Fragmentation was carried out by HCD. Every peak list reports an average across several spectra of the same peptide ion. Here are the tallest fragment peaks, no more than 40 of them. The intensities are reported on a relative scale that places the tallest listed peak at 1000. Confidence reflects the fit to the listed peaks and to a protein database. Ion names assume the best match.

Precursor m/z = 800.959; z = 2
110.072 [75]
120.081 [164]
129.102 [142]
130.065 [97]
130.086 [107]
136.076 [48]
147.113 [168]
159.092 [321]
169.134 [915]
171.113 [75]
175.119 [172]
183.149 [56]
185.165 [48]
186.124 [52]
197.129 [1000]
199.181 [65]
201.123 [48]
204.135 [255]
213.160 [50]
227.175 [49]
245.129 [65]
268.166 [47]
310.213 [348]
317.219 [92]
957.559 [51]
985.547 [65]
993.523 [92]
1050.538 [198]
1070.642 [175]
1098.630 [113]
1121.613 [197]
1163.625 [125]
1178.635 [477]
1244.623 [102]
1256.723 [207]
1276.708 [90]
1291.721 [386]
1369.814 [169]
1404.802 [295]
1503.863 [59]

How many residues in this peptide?
It has 14 residues.

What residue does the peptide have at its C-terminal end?
Lysine, symbol K.

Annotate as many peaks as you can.
129.10 -> y1-H2O, 130.09 -> y1-NH3, 136.08 -> Imm-Y, 147.11 -> y1, 159.09 -> Imm-W, 169.13 -> a2, 171.11 -> internal LG, 185.17 -> internal VL-CO, 186.12 -> y2-H2O, 197.13 -> b2, 199.18 -> internal LL-CO, 201.12 -> internal VT, 204.14 -> y2, 213.16 -> internal VL, 227.18 -> internal LL, 268.17 -> internal LGP, 310.21 -> b3, 317.22 -> y3, 957.56 -> a9, 985.55 -> b9, 1070.64 -> a10, 1098.63 -> b10, 1121.61 -> y9, 1178.64 -> y10, 1291.72 -> y11, 1404.80 -> y12, 1503.86 -> y13

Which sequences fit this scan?
PVLLGPVTY[+44.9851]LWLGK (0.99)

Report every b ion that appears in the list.
b2, b3, b9 and b10.

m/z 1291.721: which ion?
m/z: 1291.721 | Ion: y11 | Description: the last 11 residues (LGPVTYLWLGK), charge 1+

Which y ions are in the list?
y1, y2, y3, y9, y10, y11, y12 and y13.

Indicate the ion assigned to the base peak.
The peak at m/z 197.129 belongs to b2, i.e. the first 2 residues (PV), charge 1+.